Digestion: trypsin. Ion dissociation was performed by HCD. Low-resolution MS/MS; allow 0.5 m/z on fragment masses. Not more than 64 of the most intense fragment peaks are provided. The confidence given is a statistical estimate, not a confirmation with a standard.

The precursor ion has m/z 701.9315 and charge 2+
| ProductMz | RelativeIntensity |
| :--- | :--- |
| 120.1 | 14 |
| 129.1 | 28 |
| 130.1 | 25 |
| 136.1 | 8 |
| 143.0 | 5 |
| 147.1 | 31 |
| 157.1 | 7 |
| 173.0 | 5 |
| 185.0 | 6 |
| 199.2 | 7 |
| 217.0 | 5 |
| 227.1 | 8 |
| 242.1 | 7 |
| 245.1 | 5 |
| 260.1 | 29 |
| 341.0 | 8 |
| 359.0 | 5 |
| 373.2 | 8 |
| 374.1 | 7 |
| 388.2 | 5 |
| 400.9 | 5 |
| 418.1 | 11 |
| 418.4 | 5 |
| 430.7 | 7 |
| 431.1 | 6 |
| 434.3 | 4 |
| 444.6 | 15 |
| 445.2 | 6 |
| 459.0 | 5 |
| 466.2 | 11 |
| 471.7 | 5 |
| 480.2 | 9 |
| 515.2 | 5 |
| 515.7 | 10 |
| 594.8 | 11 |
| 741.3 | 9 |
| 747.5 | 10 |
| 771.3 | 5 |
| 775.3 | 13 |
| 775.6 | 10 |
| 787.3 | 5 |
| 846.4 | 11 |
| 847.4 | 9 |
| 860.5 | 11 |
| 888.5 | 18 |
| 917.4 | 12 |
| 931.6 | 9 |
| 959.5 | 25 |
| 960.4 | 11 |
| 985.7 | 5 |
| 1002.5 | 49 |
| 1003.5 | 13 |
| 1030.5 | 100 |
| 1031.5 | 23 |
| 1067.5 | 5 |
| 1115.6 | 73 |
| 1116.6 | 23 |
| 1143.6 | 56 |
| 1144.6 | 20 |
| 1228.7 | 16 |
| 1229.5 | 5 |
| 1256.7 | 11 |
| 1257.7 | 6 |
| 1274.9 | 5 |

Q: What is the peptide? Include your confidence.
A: FNRPFLIAAILK (prob. 99%)

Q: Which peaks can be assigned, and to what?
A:
b9 1030.5
a10 1115.6
b10 1143.6
a9 1002.5
y1 147.1
y2 260.1
y1-H2O 129.1
b8 959.5
b9 13C 1031.5
b10 13C 1144.6
y8 or b7 888.5
a11 1228.7
b6 775.3
b3 418.1
b8 13C 960.4
a7 860.5
b11 1256.7
a8 931.6
b8++ 480.2
y7 741.3
y3 373.2
y2-H2O 242.1
b11 13C 1257.7
b2-NH3 245.1
y9 985.7

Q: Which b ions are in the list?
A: b3, b6, b8, b9, b10 and b11.